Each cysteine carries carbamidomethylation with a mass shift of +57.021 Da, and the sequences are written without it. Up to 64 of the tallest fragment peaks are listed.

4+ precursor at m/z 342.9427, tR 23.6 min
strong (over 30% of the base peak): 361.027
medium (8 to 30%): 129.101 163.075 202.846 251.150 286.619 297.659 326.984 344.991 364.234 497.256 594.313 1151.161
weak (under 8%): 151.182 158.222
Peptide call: LHIPSNIPQHGR
Confidence: 90%
Modified residues: none; Theoretical neutral mass: 1367.7422 Da; Intensity explained: 28%; Measured neutral mass: 1367.742 Da; Residues the ladder does not order: L1-H2, P4-I7, Q9-R12
Ions assigned:
251.150 b2+
297.659 y5++
364.234 b3+
497.256 y4+
594.313 y5+

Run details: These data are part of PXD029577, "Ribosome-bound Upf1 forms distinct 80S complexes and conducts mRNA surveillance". Material from Saccharomyces cerevisiae was analysed. The study asks when and how the nonsense-mediated mRNA decay factors Upf1, Upf2 and Upf3 associate with ribosomes in yeast. FLAG-tagged wild-type and mutant Upf proteins were immunopurified with their bound ribosomes, and the input and immunopurified ribosome fractions were analysed by mass spectrometry. Biological triplicates of each strain were measured in technical triplicate. Recorded for this sample: method: Orbitrap Fusion Lumos, C-terminal FLAG tag dataset. The protease used was trypsin.